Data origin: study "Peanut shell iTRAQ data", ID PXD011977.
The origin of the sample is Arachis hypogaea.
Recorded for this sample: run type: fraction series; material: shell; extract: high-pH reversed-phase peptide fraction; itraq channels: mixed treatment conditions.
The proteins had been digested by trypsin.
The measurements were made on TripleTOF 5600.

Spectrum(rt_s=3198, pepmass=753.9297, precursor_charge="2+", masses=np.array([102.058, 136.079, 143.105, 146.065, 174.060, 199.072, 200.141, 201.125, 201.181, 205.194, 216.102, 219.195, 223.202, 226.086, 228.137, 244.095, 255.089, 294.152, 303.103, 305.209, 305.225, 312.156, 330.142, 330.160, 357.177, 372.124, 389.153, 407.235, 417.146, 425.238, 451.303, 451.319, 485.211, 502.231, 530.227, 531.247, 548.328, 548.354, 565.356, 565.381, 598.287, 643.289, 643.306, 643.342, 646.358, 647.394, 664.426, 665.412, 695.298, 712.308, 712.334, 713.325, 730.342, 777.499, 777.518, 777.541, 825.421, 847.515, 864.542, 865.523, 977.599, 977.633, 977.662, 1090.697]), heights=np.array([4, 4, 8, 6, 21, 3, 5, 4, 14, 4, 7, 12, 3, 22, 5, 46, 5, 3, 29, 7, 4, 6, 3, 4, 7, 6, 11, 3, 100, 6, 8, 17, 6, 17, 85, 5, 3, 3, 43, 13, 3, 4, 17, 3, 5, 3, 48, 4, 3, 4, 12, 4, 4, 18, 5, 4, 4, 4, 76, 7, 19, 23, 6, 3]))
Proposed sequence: [Acetyl]-MENLISLVNK[iTRAQ8plex]
ID confidence: almost certain
Modifications: acetylation on the N-terminus and an iTRAQ 8-plex tag on K10
Molecular formula: C59[13C]7H115N16[15N]O20S
Calculated mass: 1505.8430 Da
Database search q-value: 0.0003
Precursor neutral mass: 1505.845 Da
Order not fixed by the main ion series: none
Labelled peaks: 146.07 a1, 174.06 b1, 201.13 internal IS, 244.10 internal EN, 303.10 b2, 357.18 internal ENL, 389.15 a3, 417.15 b3, 451.32 y1, 502.23 a4, 530.23 b4, 548.33 y2-NH3, 565.36 y2, 643.31 b5, 647.39 y3-NH3, 664.43 y3, 712.33 b6-H2O, 713.33 b6-NH3, 730.34 b6, 777.52 y4, 825.42 b7-H2O, 847.52 y5-NH3, 864.54 y5, 977.63 y6, 1090.70 y7